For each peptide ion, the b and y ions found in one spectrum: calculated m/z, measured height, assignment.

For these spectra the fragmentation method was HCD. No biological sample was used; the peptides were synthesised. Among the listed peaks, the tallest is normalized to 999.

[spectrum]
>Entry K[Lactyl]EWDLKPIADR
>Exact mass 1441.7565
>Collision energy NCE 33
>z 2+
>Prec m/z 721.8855
peak         mz           intensity    label
1            175.119      919          y1
2            290.146      151          y2
3            330.166      846          b2
4            361.183      88           y3
5            474.267      179          y4
6            516.245      173          b3
7            557.306      224          y9++
8            571.320      999          y5
9            631.272      264          b4
10           699.415      339          y6
11           744.356      75           b5
12           812.499      391          y7
13           927.526      322          y8
14           1113.605     666          y9
15           1242.648     66           y10
16           1268.652     940          b10

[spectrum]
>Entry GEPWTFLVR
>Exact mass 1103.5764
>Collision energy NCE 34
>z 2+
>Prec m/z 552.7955
peak         mz           intensity    label
1            175.119      176          y1
2            187.071      80           b2
3            274.187      42           y2
4            284.124      14           b3
5            387.271      58           y3
6            411.237      8            y6++
7            459.763      299          y7++
8            534.340      235          y4
9            635.388      999          y5
10           821.467      599          y6
11           918.520      448          y7

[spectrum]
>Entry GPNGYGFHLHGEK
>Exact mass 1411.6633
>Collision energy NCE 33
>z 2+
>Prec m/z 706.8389
peak         mz           intensity    label
1            147.113      369          y1
2            155.081      427          b2
3            269.124      330          b3
4            276.155      78           y2
5            326.146      224          b4
6            333.177      640          y3
7            470.236      881          y4
8            572.780      168          y10++
9            583.320      368          y5
10           629.802      93           y11++
11           678.328      214          y12++
12           720.379      394          y6
13           830.358      142          b8
14           867.447      272          y7
15           924.469      999          y8
16           943.442      130          b9
17           1080.501     171          b10
18           1087.532     445          y9
19           1144.553     657          y10
20           1258.596     464          y11

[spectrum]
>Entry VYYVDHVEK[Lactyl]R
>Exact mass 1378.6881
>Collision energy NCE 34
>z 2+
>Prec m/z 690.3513
peak         mz           intensity    label
1            175.119      999          y1
2            263.139      876          b2
3            370.706      206          y5++
4            375.235      368          y2
5            426.202      257          b3
6            428.220      380          y6++
7            477.754      209          y7++
8            504.278      233          y3
9            559.285      543          y8++
10           603.346      496          y4
11           640.817      291          y9++
12           740.405      960          y5
13           855.432      962          y6
14           954.500      764          y7
15           1117.564     929          y8